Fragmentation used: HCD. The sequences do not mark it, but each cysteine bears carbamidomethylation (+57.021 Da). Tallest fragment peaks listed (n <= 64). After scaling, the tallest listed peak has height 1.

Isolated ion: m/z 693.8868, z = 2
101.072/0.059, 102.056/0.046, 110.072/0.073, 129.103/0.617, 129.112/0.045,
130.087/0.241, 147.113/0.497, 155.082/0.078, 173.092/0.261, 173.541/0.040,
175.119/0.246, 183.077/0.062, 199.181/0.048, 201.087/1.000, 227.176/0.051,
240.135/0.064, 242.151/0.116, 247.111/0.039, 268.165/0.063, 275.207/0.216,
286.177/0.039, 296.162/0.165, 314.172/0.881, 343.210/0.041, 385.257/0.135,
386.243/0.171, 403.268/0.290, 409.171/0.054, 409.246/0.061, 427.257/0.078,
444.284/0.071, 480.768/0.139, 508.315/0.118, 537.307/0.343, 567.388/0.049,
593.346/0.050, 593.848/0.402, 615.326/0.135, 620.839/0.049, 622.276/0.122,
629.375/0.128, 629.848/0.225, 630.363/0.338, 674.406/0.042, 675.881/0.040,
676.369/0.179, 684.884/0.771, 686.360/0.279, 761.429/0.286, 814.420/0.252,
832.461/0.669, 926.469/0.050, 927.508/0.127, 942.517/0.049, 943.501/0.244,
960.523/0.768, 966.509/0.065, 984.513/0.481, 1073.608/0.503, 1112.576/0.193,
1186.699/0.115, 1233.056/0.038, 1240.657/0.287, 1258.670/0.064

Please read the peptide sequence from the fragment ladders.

Converting the precursor at m/z 693.8868 (2+) to neutral mass gives 1385.759 Da.

y series, C-terminal end first, starting from the mass of water plus a proton (19.018):
y1 147.113: +128.095 = K
y2 275.207: +128.094 = K
y3 403.268: +128.061 = Q
y5 674.406: +271.138 = a gap, perhaps D + R
y6 761.429: +87.023 = S
y7 832.461: +71.032 = A
y8 960.523: +128.062 = Q
y9 1073.608: +113.085 = L/I
y10 1186.699: +113.091 = L/I
MH+ exceeds the last y ion by 200.07, corresponding to a gap, perhaps A + E

Start at 1.007 (a proton) and follow the b series from the N-terminus:
b2 201.087: +200.080 = a gap, perhaps A + E
b3 314.172: +113.085 = L/I
b4 427.257: +113.085 = L/I
b? 984.513: +557.256 = unidentified residues
b? 1112.576: +128.063 = Q
b? 1240.657: +128.081 = K
From the last b ion to the whole peptide (MH+, less water): 128.10 = K

Sequence with mass gaps: [200.080 Da]LLQAS[271.138 Da]QKK. Read L as L or I.

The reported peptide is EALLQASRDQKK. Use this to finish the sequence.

The gap of 200.080 is EA, calculated 200.080.
The gap of 271.138 is RD, calculated 271.128.
Its calculated mass is 1385.763 Da, and the precursor gives 1385.759.

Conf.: confident
Peak identities: imm Q 101.072, a1 102.056, y1-H2O 129.103, y1-NH3 130.087, y1 147.113, a2 173.092, b2-H2O 183.077, int LL-CO 199.181, b2 201.087, int LL 227.176, int LQ 242.151, y2 275.207, a3 286.177, b3-H2O 296.162, b3 314.172, y3-H2O 385.257, y3-NH3 386.243, y3 403.268, b4-H2O 409.246, b4 427.257, y8^2 480.768, y9^2 537.307, y10^2 593.848, b11^2 620.839, y11^2 629.375, y5 674.406, p-H2O^2 684.884, y6 761.429, y7 832.461, y8-H2O 942.517, y8-NH3 943.501, y8 960.523, b9-H2O 966.509, b9 984.513, y9 1073.608, b10 1112.576, y10 1186.699, b11 1240.657